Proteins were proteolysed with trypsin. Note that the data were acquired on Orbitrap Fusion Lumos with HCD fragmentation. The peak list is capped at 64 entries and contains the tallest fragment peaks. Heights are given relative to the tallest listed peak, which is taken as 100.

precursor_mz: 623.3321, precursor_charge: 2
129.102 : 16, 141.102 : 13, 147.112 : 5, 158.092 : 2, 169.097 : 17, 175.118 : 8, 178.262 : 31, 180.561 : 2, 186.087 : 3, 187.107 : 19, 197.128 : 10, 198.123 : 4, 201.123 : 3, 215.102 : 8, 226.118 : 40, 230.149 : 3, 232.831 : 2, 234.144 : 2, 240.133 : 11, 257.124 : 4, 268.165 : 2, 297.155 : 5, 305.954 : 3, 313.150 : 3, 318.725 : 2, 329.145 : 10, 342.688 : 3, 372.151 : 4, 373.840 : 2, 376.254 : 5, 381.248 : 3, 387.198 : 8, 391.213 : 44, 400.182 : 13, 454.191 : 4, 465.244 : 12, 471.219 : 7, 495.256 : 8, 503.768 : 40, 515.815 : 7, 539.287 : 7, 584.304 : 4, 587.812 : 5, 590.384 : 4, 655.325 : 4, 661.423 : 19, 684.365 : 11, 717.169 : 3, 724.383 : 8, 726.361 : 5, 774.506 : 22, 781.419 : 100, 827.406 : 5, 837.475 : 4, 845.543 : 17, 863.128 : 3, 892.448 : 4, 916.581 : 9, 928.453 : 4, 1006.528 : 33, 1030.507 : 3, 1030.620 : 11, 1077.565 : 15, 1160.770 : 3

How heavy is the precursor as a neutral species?
1244.650 Da [(m/z − 1.00728) × 2].

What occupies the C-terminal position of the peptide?
Arginine, R.

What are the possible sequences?
1) APAPQPPSIPDR (confidence 0.99)

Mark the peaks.
141.10 = a_2, 158.09 = y_1-NH3, 169.10 = b_2, 175.12 = y_1, 198.12 = internal PQ-CO, 201.12 = internal SI, 226.12 = internal PQ, 240.13 = b_3, 297.16 = internal APQ, 342.69 = y_6++, 387.20 = y_3, 391.21 = y_7++, 465.24 = b_5, 495.26 = y_9-NH3++, 503.77 = y_9++, 539.29 = y_10++, 587.81 = y_11++, 684.37 = y_6, 781.42 = y_7, 892.45 = y_8-NH3, 1006.53 = y_9, 1077.57 = y_10

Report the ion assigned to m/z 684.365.
The signal at m/z 684.365 is annotated y_6: the last 6 residues (PSIPDR), charge 1+.